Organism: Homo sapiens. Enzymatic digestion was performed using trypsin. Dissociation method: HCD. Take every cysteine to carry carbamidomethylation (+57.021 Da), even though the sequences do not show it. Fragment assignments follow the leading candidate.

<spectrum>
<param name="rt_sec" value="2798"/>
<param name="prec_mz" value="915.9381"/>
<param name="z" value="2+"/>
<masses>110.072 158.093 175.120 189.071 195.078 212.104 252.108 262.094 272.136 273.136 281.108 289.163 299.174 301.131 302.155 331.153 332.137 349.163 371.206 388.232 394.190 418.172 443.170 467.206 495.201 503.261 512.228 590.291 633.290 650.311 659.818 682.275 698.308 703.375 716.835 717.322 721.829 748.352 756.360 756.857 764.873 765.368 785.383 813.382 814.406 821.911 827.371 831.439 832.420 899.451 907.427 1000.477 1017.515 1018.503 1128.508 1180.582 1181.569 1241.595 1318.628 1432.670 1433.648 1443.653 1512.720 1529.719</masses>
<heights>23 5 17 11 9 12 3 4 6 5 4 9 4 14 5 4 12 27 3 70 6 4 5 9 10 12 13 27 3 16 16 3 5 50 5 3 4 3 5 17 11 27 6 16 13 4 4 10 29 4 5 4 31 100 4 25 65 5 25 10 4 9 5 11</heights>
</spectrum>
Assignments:
y1	175.120
y2	289.163
y3	388.232
y4	503.261
y5	590.291
y6	703.375
y7	832.420
y8	1018.503
y9	1181.569
y10	1318.628
y10^2	659.818
y11	1432.670
y11^2	716.835
y12	1529.719
y12^2	765.368
y13^2	821.911
b2	189.071
b3	302.155
b6	650.311
b7	813.382
b9	1128.508
b10	1241.595
b12	1443.653
y1-17	158.093
y2-17	272.136
y3-17	371.206
y7-18	814.406
y8-18	1000.477
y12-17	1512.720
y12-18^2	756.360
y12-17^2	756.857
b6-17	633.290
a7	785.383
parent-17^2	907.427
internal-PN	212.104
internal-NH	252.108
internal-HY-28	273.136
internal-HY	301.131
internal-PNH	349.163
internal-PNHY	512.228
internal-PNHYW	698.308
immonium H	110.072
Sequence: MGLPNHYWQ[+0.9840]LSDVNR
Estimated confidence: very strong
Mods: deamidation on Q9
Error: +5.3 ppm
Explained intensity: 81%
Bond coverage: 13 of 14
Protein match: Phosphatidylinositol-3-phosphate phosphatase MTMR7 (MTMR7, Q9Y216)
Organism: Homo sapiens
Precursor neutral mass: 1829.862 Da